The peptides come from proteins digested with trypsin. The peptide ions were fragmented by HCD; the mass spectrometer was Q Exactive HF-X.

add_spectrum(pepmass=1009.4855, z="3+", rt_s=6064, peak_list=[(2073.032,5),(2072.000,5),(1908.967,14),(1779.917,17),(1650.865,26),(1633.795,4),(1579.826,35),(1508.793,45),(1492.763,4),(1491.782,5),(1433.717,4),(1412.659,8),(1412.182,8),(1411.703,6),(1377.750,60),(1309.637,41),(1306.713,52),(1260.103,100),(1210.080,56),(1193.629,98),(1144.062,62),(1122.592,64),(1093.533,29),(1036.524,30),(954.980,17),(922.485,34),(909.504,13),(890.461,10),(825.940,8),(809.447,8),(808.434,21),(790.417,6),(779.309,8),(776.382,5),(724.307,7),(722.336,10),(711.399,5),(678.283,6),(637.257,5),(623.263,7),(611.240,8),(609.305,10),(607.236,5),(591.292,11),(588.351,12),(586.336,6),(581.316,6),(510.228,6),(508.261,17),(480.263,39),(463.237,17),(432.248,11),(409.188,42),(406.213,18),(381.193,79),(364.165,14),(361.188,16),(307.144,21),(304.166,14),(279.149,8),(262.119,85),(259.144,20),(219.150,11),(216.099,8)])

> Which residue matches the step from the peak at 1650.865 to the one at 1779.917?
The step is 129.052; glutamate (E) has residue mass 129.043 and matches it.

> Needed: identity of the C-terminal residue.
Lysine, K.

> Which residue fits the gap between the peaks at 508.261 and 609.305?
Between the peaks lies a gap of 101.044, matching threonine (T), for which the residue mass is 101.048.

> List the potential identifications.
- GFGFVTMTNYEEAAMAIASLNGYRLGDK: high, 99%

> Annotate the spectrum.
  216.10 int(TN)
  262.12 b3
  304.17 int(GFV)
  381.19 a4
  409.19 b4
  432.25 y4
  480.26 a5
  508.26 b5
  588.35 y5
  591.29 b6-H2O
  609.31 b6
  722.34 b7-H2O
  790.42 y15^2
  808.43 y7
  825.94 y16^2
  890.46 y17^2
  922.49 y8
  954.98 y18^2
  1036.52 y19^2
  1093.53 y20^2
  1122.59 y10
  1144.06 y21^2
  1193.63 y11
  1260.10 y23^2
  1306.71 y12
  1309.64 y24^2
  1377.75 y13
  1491.78 y14-NH3
  1508.79 y14
  1579.83 y15
  1650.87 y16
  1779.92 y17
  1908.97 y18
  2072.00 y19

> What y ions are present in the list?
y4, y5, y7, y8, y10, y11, y12, y13, y14, y15, y16, y17, y18, y19, y20, y21, y23 and y24.